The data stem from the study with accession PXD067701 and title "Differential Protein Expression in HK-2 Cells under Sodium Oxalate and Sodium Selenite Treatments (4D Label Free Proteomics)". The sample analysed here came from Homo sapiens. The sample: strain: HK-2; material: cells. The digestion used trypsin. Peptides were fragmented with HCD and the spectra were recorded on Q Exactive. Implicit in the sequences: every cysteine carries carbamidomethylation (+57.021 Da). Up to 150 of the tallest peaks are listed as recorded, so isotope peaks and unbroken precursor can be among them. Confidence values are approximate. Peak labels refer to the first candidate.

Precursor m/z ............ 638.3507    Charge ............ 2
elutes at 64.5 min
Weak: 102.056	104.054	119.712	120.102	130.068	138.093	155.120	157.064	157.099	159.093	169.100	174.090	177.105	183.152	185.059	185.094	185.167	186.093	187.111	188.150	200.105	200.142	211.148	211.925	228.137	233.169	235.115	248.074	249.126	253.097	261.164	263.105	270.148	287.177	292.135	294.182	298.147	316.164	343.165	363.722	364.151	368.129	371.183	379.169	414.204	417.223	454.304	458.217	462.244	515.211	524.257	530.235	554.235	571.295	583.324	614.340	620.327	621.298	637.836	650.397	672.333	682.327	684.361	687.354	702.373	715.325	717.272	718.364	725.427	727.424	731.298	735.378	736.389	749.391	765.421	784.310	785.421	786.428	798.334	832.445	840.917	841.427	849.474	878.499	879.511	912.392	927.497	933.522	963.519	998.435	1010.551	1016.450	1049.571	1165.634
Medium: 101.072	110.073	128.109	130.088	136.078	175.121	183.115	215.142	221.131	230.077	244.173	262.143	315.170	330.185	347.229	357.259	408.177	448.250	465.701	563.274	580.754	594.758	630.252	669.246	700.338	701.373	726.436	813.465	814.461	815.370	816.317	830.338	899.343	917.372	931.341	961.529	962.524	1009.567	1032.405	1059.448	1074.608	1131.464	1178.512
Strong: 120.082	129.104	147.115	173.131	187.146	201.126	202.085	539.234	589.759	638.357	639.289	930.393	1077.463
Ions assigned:
y1: 147.115
y4: 454.304
y5: 614.340
y6: 701.373
y7: 814.461
y8: 961.529
y9: 1074.608
b2: 202.085
b3: 315.170
b4: 462.244
y1-H2O: 129.104
y1-NH3: 130.088
b2-NH3: 185.059
b3-NH3: 298.147
a2: 174.090
a3: 287.177
F immonium: 120.082
y6 M+1: 702.373
y8 M+1: 962.524
Peptide call: SNLFLSCPIPK (99%)
Modifications: only the fixed ones
Precursor error: +13.7 ppm
Explained intensity: 20%
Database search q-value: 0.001
Source protein: Protein phosphatase methylesterase 1 (PPME1, Q9Y570)
Taxon: Homo sapiens
Specificity: one end was not made by the enzyme